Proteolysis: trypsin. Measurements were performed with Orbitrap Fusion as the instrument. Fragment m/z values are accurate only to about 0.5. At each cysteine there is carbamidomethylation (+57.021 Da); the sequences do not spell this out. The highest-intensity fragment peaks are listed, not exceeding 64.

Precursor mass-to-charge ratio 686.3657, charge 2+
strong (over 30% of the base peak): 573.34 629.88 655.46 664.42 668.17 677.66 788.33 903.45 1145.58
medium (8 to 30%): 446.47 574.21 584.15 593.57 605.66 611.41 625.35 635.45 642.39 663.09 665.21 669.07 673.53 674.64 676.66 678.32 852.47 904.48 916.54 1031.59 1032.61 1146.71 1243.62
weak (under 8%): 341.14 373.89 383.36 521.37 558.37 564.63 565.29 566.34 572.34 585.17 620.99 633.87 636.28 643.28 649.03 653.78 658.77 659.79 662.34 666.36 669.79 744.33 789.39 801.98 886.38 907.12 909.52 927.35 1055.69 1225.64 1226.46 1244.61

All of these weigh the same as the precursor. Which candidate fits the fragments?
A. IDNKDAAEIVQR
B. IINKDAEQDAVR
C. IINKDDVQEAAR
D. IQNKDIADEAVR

Candidate C: IINKDDVQEAAR. b and y ions matched: 2 for A, 9 for B, 12 for C and 1 for D.

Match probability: 99%
Interpreted peaks:
573.34: y(10)++
903.45: y(8)+
677.66: parent-H2O++
629.88: y(11)++
788.33: y(7)+
1145.58: y(10)+
904.48: y(8)+ 13C
1031.59: y(9)+
673.53: y(6)+
584.15: b(5)+
1146.71: y(10)+ 13C
446.47: y(4)+
1032.61: y(9)+ 13C
789.39: y(7)+ 13C
341.14: b(3)+
1055.69: b(9)+
909.52: b(8)-NH3+
886.38: y(8)-NH3+